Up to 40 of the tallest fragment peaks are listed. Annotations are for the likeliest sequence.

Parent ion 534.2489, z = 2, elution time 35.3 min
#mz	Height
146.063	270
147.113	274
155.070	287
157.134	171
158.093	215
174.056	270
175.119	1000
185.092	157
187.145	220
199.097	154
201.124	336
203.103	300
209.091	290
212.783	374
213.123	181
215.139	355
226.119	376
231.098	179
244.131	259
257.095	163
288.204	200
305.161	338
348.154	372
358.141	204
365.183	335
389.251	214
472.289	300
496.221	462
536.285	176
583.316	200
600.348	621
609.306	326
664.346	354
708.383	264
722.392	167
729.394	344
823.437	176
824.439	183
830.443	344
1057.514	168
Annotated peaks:
  146.06 a1
  158.09 y1-17
  174.06 b1
  175.12 y1
  257.10 b2-18
  288.20 y2
  389.25 y3
  472.29 y4-64
  536.29 y4
  600.35 y5-64
  664.35 y5
  729.39 y6-64
Proposed peptide: [Acetyl]-MTEQM[Oxidation]TLR
Match probability: 0.99
Molecular formula: C42H74N12O16S2; Monoisotopic mass: 1066.4787 Da; Bond coverage: 6 of 7; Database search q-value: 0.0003; Order not shown by the fragments: T2-E3

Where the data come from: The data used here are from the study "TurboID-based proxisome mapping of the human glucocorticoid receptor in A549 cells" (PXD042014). The origin of the sample is Homo sapiens. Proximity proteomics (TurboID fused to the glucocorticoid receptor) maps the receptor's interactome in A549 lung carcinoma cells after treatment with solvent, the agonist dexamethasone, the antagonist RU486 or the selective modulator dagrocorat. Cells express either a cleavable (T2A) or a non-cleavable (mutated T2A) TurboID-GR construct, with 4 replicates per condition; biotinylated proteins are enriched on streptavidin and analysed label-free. Conditions of this sample: strain: A549; material: cells; extract: streptavidin pull-down of biotinylated proteins. Proteolytic enzyme: trypsin. The instrument in this experiment was Q Exactive HF; ions were fragmented by HCD.